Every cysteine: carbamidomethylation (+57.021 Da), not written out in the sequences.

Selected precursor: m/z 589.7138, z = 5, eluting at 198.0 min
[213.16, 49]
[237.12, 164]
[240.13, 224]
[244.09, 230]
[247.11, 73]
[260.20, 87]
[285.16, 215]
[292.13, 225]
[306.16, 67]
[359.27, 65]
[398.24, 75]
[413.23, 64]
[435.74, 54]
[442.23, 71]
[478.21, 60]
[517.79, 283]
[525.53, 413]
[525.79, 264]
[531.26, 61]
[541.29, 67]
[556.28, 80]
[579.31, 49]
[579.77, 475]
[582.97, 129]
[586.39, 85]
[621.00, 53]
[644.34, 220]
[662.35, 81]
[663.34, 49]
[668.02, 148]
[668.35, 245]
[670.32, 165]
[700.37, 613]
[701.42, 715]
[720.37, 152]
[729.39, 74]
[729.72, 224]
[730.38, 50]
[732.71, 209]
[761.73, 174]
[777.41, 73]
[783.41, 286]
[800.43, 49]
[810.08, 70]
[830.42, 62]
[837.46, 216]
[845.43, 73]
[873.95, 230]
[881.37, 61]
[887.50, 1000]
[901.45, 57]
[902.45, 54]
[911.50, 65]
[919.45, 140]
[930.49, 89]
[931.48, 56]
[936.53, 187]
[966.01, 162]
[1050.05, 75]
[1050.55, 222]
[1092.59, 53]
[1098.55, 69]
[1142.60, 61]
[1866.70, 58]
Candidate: NAVLTYPSPAALGHLQAEAEKLEQHTR
Posterior probability: 0.99
Bonds covered: 16 of 26 | Source protein: Cas scaffolding protein family member 4 (CASS4, Q9NQ75) | Location: 753-779
Assigned peaks:
| m/z | ion |
|---|---|
| 240.13 | PAA internal |
| 285.16 | b3 |
| 398.24 | b4 |
| 413.23 | y3 |
| 442.23 | LQAE internal |
| 541.29 | y4 |
| 582.97 | y15(3+) |
| 644.34 | y17(3+) |
| 662.35 | b6 |
| 668.02 | y18(3+) |
| 668.35 | y18(3+) 13C |
| 670.32 | y5 |
| 700.37 | y19(3+) |
| 720.37 | y12(2+) |
| 729.39 | y20(3+) |
| 761.73 | y21(3+) |
| 783.41 | y6 |
| 845.43 | y14(2+) |
| 873.95 | y15(2+) |
| 911.50 | y7 |
| 930.49 | y16(2+) |
| 966.01 | y17(2+) |
| 1050.05 | y19(2+) |

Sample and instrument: The sample derives from Homo sapiens. Digestion protease: trypsin. Spectra were acquired by HCD fragmentation.